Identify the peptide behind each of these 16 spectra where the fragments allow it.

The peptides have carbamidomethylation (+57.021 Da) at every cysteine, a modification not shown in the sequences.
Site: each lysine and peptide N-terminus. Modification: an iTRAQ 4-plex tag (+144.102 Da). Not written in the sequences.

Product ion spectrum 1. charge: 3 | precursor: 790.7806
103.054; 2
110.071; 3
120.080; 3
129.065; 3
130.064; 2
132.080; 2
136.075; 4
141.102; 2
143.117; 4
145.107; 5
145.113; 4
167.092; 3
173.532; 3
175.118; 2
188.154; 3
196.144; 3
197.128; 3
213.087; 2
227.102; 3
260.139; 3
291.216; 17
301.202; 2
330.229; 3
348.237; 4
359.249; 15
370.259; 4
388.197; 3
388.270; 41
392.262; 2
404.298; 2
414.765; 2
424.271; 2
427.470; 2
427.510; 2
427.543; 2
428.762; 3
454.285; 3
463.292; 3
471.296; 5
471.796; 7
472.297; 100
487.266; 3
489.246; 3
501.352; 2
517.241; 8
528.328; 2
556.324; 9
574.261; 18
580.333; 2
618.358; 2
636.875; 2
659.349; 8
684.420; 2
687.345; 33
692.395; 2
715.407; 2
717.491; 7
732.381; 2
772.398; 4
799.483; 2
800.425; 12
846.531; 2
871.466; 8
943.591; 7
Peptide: DAGEGLLAVQITDPEGKPK
P(correct): 0.99
Theoretical neutral mass: 2369.3168 Da
Taxon: Homo sapiens
Observed mass: 2369.320 Da
Ion assignments: 291.216 -> y1+; 388.270 -> y2+; 717.491 -> y4+; 359.249 -> y4++; 846.531 -> y5+; 943.591 -> y6+; 472.297 -> y6++; 580.333 -> y8++; 636.875 -> y9++; 260.139 -> b1+; 388.197 -> b3+; 517.241 -> b4+; 574.261 -> b5+; 687.345 -> b6+; 800.425 -> b7+; 871.466 -> b8+; 370.259 -> y2-H2O+; 414.765 -> y5-H2O++; 463.292 -> y6-H2O++; 692.395 -> y10-NH3++; 489.246 -> a4+; 659.349 -> a6+; 129.065 -> internal-AG; 213.087 -> internal-DP; 227.102 -> internal-PE; 330.229 -> internal-GK; 556.324 -> internal-PEGK

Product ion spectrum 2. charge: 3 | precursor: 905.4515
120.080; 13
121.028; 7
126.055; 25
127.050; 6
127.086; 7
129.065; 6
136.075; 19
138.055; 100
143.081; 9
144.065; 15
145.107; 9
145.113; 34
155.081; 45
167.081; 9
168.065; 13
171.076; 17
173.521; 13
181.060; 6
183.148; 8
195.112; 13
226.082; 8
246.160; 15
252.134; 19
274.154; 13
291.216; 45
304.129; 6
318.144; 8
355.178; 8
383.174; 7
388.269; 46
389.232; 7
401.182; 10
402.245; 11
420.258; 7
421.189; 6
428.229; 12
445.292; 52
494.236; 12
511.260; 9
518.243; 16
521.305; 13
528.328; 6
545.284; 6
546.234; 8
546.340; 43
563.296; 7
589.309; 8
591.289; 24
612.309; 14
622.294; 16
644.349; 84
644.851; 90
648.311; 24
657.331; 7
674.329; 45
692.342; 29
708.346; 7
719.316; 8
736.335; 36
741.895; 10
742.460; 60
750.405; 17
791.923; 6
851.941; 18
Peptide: EPGYTPPGAGNQNPPGMYPVTGPK
P(correct): 0.90
Theoretical neutral mass: 2713.3414 Da
Taxon: Homo sapiens
Observed mass: 2713.333 Da
Ion assignments: 291.216 -> y1+; 388.269 -> y2+; 445.292 -> y3+; 546.340 -> y4+; 742.460 -> y6+; 644.349 -> y11++; 274.154 -> b1+; 428.229 -> b3+; 591.289 -> b4+; 692.342 -> b5+; 528.328 -> y4-H2O+; 674.329 -> b5-H2O+; 246.160 -> a1+; 563.296 -> a4+; 252.134 -> internal-PPG; 318.144 -> internal-PGY; 383.174 -> internal-PPGM; 494.236 -> internal-PPGAGN; 136.075 -> Imm-Y; 644.851 -> y11++ isotope

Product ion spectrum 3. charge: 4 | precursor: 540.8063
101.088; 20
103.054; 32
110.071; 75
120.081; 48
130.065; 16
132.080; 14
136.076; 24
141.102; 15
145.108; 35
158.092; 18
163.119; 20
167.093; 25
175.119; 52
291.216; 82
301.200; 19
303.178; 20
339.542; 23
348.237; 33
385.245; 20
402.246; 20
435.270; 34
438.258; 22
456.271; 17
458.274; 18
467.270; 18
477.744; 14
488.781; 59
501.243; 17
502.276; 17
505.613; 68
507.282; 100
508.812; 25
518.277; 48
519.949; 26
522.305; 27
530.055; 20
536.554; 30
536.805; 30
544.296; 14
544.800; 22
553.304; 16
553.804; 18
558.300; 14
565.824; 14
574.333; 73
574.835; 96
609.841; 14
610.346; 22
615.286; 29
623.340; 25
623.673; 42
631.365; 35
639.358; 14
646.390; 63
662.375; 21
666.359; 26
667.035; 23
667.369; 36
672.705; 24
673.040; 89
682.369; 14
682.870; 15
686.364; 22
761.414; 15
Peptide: TARPNITDNKDGTITVR
P(correct): 0.90
Theoretical neutral mass: 2159.1902 Da
Taxon: Homo sapiens
Observed mass: 2159.196 Da
Ion assignments: 175.119 -> y1+; 646.390 -> y6+; 761.414 -> y7+; 574.333 -> y9++; 682.369 -> y11++; 507.282 -> b8++; 467.270 -> b10+++; 505.613 -> b11+++; 558.300 -> b13+++; 158.092 -> y1-NH3+; 565.824 -> y9-NH3++; 623.340 -> y10-NH3++; 456.271 -> b3-NH3+; 667.369 -> b5-NH3+; 536.554 -> prec-NH3++++; 502.276 -> internal-DNK; 145.108 -> intact tag; 536.805 -> prec-NH3++++ isotope; 574.835 -> y9++ isotope; 682.870 -> y11++ isotope

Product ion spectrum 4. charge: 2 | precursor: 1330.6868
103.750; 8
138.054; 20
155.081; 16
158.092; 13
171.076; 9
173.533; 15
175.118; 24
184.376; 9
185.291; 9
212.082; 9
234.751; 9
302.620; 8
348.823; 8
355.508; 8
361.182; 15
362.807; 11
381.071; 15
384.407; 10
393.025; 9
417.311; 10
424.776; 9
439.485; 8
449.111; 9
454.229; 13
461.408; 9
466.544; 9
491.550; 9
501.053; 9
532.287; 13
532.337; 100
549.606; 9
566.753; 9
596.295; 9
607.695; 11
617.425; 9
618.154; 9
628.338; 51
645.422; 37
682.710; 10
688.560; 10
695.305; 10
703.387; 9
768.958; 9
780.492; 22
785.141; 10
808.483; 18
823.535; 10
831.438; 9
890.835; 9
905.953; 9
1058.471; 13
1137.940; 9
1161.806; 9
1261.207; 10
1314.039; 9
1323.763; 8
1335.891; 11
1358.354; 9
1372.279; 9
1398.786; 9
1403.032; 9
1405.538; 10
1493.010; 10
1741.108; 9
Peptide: KDLYANNVLSGGTTM[+15.9949]YPGIADR
P(correct): 0.90
Theoretical neutral mass: 2659.3519 Da
Observed mass: 2659.359 Da
Ion assignments: 175.118 -> y1+; 361.182 -> y3+; 628.338 -> y6+; 417.311 -> b1+; 532.337 -> b2+; 645.422 -> b3+; 808.483 -> b4+; 158.092 -> y1-NH3+; 617.425 -> a3+; 780.492 -> a4+; 454.229 -> internal-PGIAD

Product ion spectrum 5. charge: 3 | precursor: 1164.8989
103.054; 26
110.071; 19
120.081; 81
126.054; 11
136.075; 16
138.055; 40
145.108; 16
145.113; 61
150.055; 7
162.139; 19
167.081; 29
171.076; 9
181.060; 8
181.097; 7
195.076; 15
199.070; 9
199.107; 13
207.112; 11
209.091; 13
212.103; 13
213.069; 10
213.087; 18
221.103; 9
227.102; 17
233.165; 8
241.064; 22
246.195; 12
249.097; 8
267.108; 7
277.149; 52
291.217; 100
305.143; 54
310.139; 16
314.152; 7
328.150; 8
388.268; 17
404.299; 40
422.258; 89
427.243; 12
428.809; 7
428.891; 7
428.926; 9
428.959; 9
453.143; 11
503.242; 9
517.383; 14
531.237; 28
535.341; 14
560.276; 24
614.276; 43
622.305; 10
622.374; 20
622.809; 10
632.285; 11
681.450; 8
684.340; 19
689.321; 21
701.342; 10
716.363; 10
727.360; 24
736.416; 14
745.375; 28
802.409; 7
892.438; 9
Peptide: CPETLFQPSFIGM[+15.9949]ESAGIHETTYNSIMK
P(correct): 0.90
Theoretical neutral mass: 3491.6655 Da
Observed mass: 3491.675 Da
Ion assignments: 291.217 -> y1+; 422.258 -> y2+; 535.341 -> y3+; 622.374 -> y4+; 736.416 -> y5+; 684.340 -> y10++; 305.143 -> b1+; 531.237 -> b3+; 632.285 -> b4+; 745.375 -> b5+; 892.438 -> b6+; 614.276 -> b4-H2O+; 727.360 -> b5-H2O+; 277.149 -> a1+; 503.242 -> a3+; 199.107 -> internal-PE-CO; 209.091 -> internal-PE-H2O; 227.102 -> internal-PE; 249.097 -> internal-HE-H2O; 267.108 -> internal-HE; 310.139 -> internal-PET-H2O; 328.150 -> internal-PET; 716.363 -> internal-PETLFQ; 110.071 -> Imm-H; 120.081 -> Imm-F; 136.075 -> Imm-Y

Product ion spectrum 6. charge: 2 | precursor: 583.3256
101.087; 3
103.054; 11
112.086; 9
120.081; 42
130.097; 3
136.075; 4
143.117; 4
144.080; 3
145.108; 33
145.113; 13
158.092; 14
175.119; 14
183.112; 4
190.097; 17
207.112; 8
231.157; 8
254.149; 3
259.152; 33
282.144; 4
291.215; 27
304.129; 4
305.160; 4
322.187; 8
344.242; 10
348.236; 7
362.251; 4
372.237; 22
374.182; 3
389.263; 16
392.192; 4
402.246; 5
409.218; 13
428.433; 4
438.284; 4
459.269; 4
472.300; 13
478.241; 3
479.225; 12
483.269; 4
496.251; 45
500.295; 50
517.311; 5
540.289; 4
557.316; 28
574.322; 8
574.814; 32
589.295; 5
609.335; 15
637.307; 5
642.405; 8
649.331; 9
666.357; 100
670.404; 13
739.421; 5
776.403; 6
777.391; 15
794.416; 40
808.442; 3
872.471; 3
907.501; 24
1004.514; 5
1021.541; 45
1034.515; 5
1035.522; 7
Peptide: NLQGISSFR
P(correct): 0.99
Theoretical neutral mass: 1164.6373 Da
Taxon: Homo sapiens
Observed mass: 1164.637 Da
Ion assignments: 175.119 -> y1+; 322.187 -> y2+; 409.218 -> y3+; 496.251 -> y4+; 609.335 -> y5+; 666.357 -> y6+; 794.416 -> y7+; 907.501 -> y8+; 259.152 -> b1+; 372.237 -> b2+; 500.295 -> b3+; 557.316 -> b4+; 670.404 -> b5+; 158.092 -> y1-NH3+; 305.160 -> y2-NH3+; 392.192 -> y3-NH3+; 478.241 -> y4-H2O+; 479.225 -> y4-NH3+; 649.331 -> y6-NH3+; 776.403 -> y7-H2O+; 777.391 -> y7-NH3+; 483.269 -> b3-NH3+; 540.289 -> b4-NH3+; 739.421 -> b6-H2O+; 231.157 -> a1+; 344.242 -> a2+; 472.300 -> a3+; 642.405 -> a5+; 574.322 -> prec-H2O++; 574.814 -> prec-NH3++; 112.086 -> Imm-R-NH3; 120.081 -> Imm-F; 145.108 -> intact tag

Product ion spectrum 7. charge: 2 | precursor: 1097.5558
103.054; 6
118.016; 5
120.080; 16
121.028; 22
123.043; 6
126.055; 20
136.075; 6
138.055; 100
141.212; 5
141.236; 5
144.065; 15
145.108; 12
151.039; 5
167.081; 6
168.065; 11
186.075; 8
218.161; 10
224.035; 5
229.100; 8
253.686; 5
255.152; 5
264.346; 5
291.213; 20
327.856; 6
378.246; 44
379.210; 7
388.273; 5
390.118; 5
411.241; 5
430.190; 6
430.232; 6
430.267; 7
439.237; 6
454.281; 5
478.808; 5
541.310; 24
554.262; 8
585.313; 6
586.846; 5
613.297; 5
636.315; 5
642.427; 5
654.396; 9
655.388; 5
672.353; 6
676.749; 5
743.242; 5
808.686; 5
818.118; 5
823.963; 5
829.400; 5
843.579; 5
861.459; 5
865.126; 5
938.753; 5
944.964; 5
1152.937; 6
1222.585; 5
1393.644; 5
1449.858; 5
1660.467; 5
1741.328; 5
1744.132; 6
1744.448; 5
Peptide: TTPPMLDSDGSFFLYSK
P(correct): 0.90
Theoretical neutral mass: 2193.0907 Da
Observed mass: 2193.097 Da
Ion assignments: 291.213 -> y1+; 378.246 -> y2+; 654.396 -> y4+; 541.310 -> b4+; 672.353 -> b5+; 1393.644 -> b12+; 218.161 -> a1+; 439.237 -> internal-PPML; 554.262 -> internal-PPMLD; 120.080 -> Imm-F; 136.075 -> Imm-Y; 145.108 -> intact tag

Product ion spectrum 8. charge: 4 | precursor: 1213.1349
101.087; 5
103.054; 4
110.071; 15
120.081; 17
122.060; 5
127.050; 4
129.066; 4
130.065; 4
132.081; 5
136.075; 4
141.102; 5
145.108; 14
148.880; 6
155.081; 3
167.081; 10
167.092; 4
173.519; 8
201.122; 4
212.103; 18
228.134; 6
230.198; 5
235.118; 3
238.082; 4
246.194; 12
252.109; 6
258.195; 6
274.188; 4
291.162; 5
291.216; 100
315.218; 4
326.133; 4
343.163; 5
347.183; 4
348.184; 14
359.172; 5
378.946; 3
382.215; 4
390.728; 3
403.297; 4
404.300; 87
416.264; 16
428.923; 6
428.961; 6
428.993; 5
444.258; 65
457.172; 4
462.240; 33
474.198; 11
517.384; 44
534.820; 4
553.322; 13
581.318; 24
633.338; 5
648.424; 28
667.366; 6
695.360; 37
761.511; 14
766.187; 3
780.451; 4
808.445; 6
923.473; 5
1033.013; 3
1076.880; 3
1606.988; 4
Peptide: LGEDNINVVEGNEQFISASKSIVHPSYNSNTLNNDIMLIK
P(correct): 0.60
Observed mass: 4848.510 Da
Ion assignments: 291.216 -> y1+; 404.300 -> y2+; 517.384 -> y3+; 648.424 -> y4+; 761.511 -> y5+; 258.195 -> b1+; 315.218 -> b2+; 444.258 -> b3+; 274.188 -> y1-NH3+; 230.198 -> a1+; 416.264 -> a3+; 201.122 -> internal-IS; 228.134 -> internal-NI; 235.118 -> internal-HP; 343.163 -> internal-DNI; 110.071 -> Imm-H; 120.081 -> Imm-F; 136.075 -> Imm-Y; 145.108 -> intact tag

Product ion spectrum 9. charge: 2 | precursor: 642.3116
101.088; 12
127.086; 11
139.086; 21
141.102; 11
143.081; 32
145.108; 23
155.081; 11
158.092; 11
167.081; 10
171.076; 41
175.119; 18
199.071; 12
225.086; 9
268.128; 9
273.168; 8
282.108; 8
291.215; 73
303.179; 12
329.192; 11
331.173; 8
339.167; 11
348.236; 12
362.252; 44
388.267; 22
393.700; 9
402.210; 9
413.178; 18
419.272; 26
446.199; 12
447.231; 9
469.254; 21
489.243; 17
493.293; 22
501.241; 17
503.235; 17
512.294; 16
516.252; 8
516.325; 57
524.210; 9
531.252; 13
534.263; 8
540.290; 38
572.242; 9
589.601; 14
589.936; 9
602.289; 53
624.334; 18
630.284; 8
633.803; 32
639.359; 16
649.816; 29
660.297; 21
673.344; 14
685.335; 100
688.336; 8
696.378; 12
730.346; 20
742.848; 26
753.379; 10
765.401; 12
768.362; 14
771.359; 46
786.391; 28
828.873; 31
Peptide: QEEEMMAK
P(correct): 0.99
Theoretical neutral mass: 1282.6141 Da
Taxon: Homo sapiens
Observed mass: 1282.609 Da
Ion assignments: 291.215 -> y1+; 362.252 -> y2+; 493.293 -> y3+; 624.334 -> y4+; 753.379 -> y5+; 273.168 -> b1+; 402.210 -> b2+; 531.252 -> b3+; 660.297 -> b4+; 633.803 -> prec-NH3++; 145.108 -> intact tag

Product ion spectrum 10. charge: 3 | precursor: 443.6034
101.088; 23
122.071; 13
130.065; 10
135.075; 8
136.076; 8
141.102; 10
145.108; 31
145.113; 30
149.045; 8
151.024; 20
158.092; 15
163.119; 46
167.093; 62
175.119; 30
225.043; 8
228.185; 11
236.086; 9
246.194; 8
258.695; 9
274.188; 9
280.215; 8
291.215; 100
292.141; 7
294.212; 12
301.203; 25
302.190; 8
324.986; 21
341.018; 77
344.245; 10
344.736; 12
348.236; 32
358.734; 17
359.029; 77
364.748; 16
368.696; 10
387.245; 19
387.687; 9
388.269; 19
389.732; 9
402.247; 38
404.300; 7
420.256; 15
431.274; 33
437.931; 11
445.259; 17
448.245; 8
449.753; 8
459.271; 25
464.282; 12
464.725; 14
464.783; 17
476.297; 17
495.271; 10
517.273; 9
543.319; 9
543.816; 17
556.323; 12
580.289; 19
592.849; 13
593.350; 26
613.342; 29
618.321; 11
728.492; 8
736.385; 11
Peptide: VKAEGPGLNR
P(correct): 0.99
Theoretical neutral mass: 1327.7816 Da
Taxon: Homo sapiens
Observed mass: 1327.788 Da
Ion assignments: 175.119 -> y1+; 402.247 -> y3+; 459.271 -> y4+; 556.323 -> y5+; 613.342 -> y6+; 543.319 -> y9++; 258.695 -> b2++; 294.212 -> b3++; 358.734 -> b4++; 387.245 -> b5++; 464.282 -> b7++; 158.092 -> y1-NH3+; 437.931 -> prec-NH3+++

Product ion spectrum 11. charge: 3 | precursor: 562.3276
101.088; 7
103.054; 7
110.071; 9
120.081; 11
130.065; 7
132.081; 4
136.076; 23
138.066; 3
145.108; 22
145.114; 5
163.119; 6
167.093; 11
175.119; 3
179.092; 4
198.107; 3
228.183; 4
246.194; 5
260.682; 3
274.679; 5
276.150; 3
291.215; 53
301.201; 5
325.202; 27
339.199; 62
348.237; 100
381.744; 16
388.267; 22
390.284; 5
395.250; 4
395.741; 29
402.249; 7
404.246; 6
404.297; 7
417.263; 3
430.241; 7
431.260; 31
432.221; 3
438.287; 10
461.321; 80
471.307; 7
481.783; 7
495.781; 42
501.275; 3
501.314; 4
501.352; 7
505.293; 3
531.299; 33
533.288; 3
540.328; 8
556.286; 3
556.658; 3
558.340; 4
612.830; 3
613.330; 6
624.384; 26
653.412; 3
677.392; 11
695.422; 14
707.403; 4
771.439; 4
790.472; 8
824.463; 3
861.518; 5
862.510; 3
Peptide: MKEIAEAYLGK
P(correct): 0.99
Theoretical neutral mass: 1683.9595 Da
Taxon: Homo sapiens
Observed mass: 1683.961 Da
Ion assignments: 291.215 -> y1+; 348.237 -> y2+; 461.321 -> y3+; 624.384 -> y4+; 695.422 -> y5+; 824.463 -> y6+; 276.150 -> b1+; 274.679 -> b2++; 677.392 -> b3+; 339.199 -> b3++; 790.472 -> b4+; 395.741 -> b4++; 861.518 -> b5+; 431.260 -> b5++; 495.781 -> b6++; 531.299 -> b7++; 612.830 -> b8++; 556.658 -> prec-NH3+++; 402.249 -> internal-KE; 136.076 -> Imm-Y; 145.108 -> intact tag

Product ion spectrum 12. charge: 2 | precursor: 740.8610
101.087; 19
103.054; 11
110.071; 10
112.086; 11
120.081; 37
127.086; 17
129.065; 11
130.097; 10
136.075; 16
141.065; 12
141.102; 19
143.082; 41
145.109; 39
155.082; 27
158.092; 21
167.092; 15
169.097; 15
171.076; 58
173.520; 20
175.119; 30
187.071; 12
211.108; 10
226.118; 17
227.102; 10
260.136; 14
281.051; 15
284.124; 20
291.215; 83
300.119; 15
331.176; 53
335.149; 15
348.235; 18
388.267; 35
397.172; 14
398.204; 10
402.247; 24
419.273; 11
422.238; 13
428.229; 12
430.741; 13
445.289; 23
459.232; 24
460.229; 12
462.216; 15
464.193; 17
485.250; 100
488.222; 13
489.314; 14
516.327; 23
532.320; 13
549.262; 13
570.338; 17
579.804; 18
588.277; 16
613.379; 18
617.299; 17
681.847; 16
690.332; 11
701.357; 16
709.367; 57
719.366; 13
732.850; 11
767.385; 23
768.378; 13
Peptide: DAQELYAAGENR
P(correct): 0.99
Theoretical neutral mass: 1479.7076 Da
Taxon: Homo sapiens
Observed mass: 1479.707 Da
Ion assignments: 175.119 -> y1+; 617.299 -> y6+; 260.136 -> b1+; 331.176 -> b2+; 459.232 -> b3+; 588.277 -> b4+; 701.357 -> b5+; 158.092 -> y1-NH3+; 112.086 -> Imm-R-NH3; 136.075 -> Imm-Y; 145.109 -> intact tag

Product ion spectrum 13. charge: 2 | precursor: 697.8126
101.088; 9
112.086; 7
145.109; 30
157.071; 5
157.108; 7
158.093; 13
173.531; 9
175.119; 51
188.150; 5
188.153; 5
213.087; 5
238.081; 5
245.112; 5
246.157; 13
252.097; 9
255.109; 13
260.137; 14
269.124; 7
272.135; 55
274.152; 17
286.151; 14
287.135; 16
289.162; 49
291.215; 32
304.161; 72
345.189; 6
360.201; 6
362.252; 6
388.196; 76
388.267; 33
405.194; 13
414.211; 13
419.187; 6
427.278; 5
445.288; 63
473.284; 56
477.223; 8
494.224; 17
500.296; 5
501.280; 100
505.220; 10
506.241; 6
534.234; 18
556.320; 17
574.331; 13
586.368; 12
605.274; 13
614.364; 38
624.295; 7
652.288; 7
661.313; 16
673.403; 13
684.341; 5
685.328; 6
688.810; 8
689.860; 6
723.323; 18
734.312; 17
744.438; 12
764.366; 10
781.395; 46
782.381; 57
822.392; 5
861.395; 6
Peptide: EMEAELEDER
P(correct): 0.99
Theoretical neutral mass: 1393.6153 Da
Taxon: Homo sapiens
Observed mass: 1393.611 Da
Ion assignments: 175.119 -> y1+; 304.161 -> y2+; 419.187 -> y3+; 661.313 -> y5+; 861.395 -> y7+; 274.152 -> b1+; 405.194 -> b2+; 534.234 -> b3+; 605.274 -> b4+; 734.312 -> b5+; 157.108 -> y1-H2O+; 158.093 -> y1-NH3+; 286.151 -> y2-H2O+; 287.135 -> y2-NH3+; 246.157 -> a1+; 506.241 -> a3+; 688.810 -> prec-H2O++; 112.086 -> Imm-R-NH3; 145.109 -> intact tag

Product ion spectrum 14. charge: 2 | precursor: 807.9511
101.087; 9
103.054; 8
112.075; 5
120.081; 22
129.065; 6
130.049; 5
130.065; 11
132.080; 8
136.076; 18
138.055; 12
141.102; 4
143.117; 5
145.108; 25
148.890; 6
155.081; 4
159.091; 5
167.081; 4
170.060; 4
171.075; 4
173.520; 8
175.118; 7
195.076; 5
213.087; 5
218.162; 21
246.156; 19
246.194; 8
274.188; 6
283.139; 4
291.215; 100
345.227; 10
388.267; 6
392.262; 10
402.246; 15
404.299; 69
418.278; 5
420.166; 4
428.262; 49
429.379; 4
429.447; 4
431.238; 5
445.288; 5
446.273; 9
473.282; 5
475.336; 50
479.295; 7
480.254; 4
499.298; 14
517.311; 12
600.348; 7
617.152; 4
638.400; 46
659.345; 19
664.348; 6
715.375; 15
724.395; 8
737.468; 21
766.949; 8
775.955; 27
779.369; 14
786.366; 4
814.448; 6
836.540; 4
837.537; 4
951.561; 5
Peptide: TVTAM[+15.9949]DVVYALK
P(correct): 0.99
Theoretical neutral mass: 1613.8942 Da
Taxon: Homo sapiens
Observed mass: 1613.888 Da
Ion assignments: 291.215 -> y1+; 404.299 -> y2+; 475.336 -> y3+; 638.400 -> y4+; 737.468 -> y5+; 836.540 -> y6+; 951.561 -> y7+; 246.156 -> b1+; 345.227 -> b2+; 446.273 -> b3+; 517.311 -> b4+; 664.348 -> b5+; 779.369 -> b6+; 274.188 -> y1-NH3+; 428.262 -> b3-H2O+; 499.298 -> b4-H2O+; 600.348 -> b5-CH4SO+; 715.375 -> b6-CH4SO+; 814.448 -> b7-CH4SO+; 218.162 -> a1+; 418.278 -> a3+; 775.955 -> prec-CH4SO++; 136.076 -> Imm-Y; 145.108 -> intact tag; 837.537 -> y6+ isotope

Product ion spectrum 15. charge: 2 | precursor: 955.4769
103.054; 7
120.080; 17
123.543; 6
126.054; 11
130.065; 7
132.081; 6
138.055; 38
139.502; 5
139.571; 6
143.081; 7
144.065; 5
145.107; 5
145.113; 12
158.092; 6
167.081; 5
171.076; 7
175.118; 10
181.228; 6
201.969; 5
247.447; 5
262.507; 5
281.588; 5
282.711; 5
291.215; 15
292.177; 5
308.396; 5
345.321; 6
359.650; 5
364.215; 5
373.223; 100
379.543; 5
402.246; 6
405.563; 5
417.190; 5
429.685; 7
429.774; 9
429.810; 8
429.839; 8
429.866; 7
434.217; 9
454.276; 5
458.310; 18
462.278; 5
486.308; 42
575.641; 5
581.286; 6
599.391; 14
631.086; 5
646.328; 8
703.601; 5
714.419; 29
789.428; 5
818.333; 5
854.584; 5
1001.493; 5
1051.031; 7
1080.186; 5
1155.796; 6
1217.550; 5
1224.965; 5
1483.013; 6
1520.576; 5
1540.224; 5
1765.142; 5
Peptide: LDILDTAGQEEFGAMR
P(correct): 0.90
Theoretical neutral mass: 1908.9373 Da
Observed mass: 1908.939 Da
Ion assignments: 175.118 -> y1+; 434.217 -> y4+; 581.286 -> y5+; 373.223 -> b2+; 486.308 -> b3+; 599.391 -> b4+; 714.419 -> b5+; 158.092 -> y1-NH3+; 417.190 -> y4-NH3+; 458.310 -> a3+; 120.080 -> Imm-F

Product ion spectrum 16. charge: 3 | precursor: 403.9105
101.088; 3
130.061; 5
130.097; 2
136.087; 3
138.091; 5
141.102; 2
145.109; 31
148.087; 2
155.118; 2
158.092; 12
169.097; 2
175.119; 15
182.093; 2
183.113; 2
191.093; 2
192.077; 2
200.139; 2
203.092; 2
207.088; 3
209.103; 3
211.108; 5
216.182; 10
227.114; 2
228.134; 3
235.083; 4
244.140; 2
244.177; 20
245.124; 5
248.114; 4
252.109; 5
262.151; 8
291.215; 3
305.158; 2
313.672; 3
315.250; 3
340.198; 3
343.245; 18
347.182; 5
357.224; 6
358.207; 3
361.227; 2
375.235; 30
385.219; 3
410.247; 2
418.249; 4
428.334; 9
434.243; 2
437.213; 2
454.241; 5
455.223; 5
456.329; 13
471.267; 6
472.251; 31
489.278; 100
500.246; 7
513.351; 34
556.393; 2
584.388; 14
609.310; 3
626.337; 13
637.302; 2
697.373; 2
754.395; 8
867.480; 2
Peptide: VVLGAHNLSR
P(correct): 0.99
Theoretical neutral mass: 1208.7111 Da
Taxon: Homo sapiens
Observed mass: 1208.710 Da
Ion assignments: 175.119 -> y1+; 262.151 -> y2+; 375.235 -> y3+; 489.278 -> y4+; 626.337 -> y5+; 313.672 -> y5++; 697.373 -> y6+; 754.395 -> y7+; 867.480 -> y8+; 434.243 -> y8++; 244.177 -> b1+; 343.245 -> b2+; 456.329 -> b3+; 513.351 -> b4+; 584.388 -> b5+; 361.227 -> b6++; 418.249 -> b7++; 158.092 -> y1-NH3+; 244.140 -> y2-H2O+; 245.124 -> y2-NH3+; 357.224 -> y3-H2O+; 358.207 -> y3-NH3+; 471.267 -> y4-H2O+; 472.251 -> y4-NH3+; 609.310 -> y5-NH3+; 305.158 -> y5-NH3++; 216.182 -> a1+; 315.250 -> a2+; 428.334 -> a3+; 556.393 -> a5+; 200.139 -> internal-NL-CO; 209.103 -> internal-AH; 228.134 -> internal-NL; 252.109 -> internal-HN; 145.109 -> intact tag

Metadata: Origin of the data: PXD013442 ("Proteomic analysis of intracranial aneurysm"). In terms of species, the sample is from Homo sapiens. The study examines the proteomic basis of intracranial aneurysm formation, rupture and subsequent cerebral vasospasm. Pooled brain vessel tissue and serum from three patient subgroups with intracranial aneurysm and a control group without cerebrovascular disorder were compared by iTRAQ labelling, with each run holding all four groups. The sample: material: brain vessel tissue; groups in itraq mix: control and three intracranial aneurysm subgroups (pooled). The protease used was trypsin. Acquisition details: instrument LTQ Orbitrap, fragmentation HCD.